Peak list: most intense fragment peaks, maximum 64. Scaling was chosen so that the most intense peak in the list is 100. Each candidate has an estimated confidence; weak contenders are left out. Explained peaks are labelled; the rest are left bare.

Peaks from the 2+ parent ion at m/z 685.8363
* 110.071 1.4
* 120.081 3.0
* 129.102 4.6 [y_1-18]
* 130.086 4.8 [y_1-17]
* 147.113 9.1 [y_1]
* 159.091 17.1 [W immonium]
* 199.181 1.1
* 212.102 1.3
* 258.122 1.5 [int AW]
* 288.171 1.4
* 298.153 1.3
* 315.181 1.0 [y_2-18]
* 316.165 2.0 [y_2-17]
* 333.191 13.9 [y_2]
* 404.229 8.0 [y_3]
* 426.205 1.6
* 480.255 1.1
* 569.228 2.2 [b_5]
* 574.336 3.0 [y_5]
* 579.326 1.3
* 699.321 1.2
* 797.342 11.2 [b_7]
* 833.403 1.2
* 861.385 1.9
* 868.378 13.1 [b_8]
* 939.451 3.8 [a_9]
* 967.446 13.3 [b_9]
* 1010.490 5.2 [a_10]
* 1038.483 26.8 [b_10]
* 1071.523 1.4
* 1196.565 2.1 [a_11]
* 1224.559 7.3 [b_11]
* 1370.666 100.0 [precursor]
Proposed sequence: [-17.0265]-QARDDIDAVAWK, 0.99
Theoretical neutral mass: 1369.6626 Da
Precursor error: -3.3 ppm
Matched intensity: 93%
Backbone bonds with an ion: 6 of 11
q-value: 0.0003
Protein: Phragmoplastin DRP1C (DRP1C, Q8LF21)
Location: 603-614
Taxon: Arabidopsis thaliana
Precursor neutral mass: 1369.658 Da

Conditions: Sample species: Arabidopsis thaliana. Proximity labeling (TurboID) was used to identify proteins near the glutaredoxin-like protein ROXY9/CEPD in Arabidopsis roots, to understand how CEPDs activate nitrogen starvation response genes through TGA1/TGA4 transcription factors. Roots from UBQ10:HA2-TurboID-ROXY9 lines (cepd quadruple mutant background) and a UBQ10:HA2-TurboID control line, grown under full-nutrition or full-to-low nitrogen transfer regimes, were biotin-labeled in 4 independent experiments. Sample conditions: strain: Col-0; material: root; treatment: biotin 150 µM, 1 h; extract: streptavidin pull-down of biotinylated proteins. Digestion protease: trypsin. MS/MS acquired on Q Exactive HF. Note that fragments of known charge are reported as if singly charged.